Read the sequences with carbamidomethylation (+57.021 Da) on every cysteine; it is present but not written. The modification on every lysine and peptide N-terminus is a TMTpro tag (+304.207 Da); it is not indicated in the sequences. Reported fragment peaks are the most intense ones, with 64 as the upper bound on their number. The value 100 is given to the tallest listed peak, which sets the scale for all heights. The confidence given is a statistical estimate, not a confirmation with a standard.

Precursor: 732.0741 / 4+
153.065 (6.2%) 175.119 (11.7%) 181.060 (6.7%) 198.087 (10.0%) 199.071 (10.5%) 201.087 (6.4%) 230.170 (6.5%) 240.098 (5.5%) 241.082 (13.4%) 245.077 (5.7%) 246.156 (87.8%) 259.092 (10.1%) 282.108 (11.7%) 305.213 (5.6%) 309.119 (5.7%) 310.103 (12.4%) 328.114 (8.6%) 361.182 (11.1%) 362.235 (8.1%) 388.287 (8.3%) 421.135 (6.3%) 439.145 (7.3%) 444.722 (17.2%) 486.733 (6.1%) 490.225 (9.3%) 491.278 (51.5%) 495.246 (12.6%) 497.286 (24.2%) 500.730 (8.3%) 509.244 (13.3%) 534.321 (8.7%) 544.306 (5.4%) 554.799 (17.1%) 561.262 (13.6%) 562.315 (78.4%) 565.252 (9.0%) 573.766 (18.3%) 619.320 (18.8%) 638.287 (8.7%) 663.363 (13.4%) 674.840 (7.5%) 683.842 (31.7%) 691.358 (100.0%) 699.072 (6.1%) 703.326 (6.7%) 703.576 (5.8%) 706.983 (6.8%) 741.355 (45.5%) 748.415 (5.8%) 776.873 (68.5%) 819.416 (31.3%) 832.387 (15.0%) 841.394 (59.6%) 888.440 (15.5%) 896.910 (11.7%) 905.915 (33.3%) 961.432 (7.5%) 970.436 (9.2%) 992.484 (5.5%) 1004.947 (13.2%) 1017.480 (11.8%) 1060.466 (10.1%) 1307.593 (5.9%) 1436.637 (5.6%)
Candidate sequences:
  GEAEQS[Phospho]EEEADEEDKAEDAR (confidence 0.99)
Elemental formula: C102[13C]14H184N27[15N]4O54P
Mass error: -0.7 ppm
Cleavages seen: 19 of 19
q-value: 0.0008
Taxon: Homo sapiens
Precursor neutral mass: 2924.267 Da
Residues the ladder does not order: none
Identified fragments: 175.119 -> y1, 246.156 -> y2, 361.182 -> y3, 490.225 -> y4, 561.262 -> y5, 497.286 -> y6++, 554.799 -> y7++, 619.320 -> y8++, 683.842 -> y9++, 741.355 -> y10++, 776.873 -> y11++, 841.394 -> y12++, 905.915 -> y13++, 970.436 -> y14++, 362.235 -> b1, 491.278 -> b2, 562.315 -> b3, 691.358 -> b4, 819.416 -> b5, 674.840 -> y9-H2O++, 832.387 -> y12-H2O++, 896.910 -> y13-H2O++, 961.432 -> y14-H2O++, 1004.947 -> y15-H3PO4++, 544.306 -> b3-H2O, 888.440 -> b6-H3PO4, 1017.480 -> b7-H3PO4, 534.321 -> a3, 663.363 -> a4, 201.087 -> int(EA), 241.082 -> int(EE-H2O), 245.077 -> int(DE), 259.092 -> int(EE), 748.415 -> int(EDKA), 305.213 -> tag ion

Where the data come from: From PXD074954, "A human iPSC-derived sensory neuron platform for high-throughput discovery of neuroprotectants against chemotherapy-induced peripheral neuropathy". The sample is from Homo sapiens. Conditions of this sample: run type: fraction series; extract: Fe-NTA phosphopeptide enrichment; fraction: 5. enzyme=trypsin. Instrument used: Orbitrap Ascend. Fragmentation used: HCD.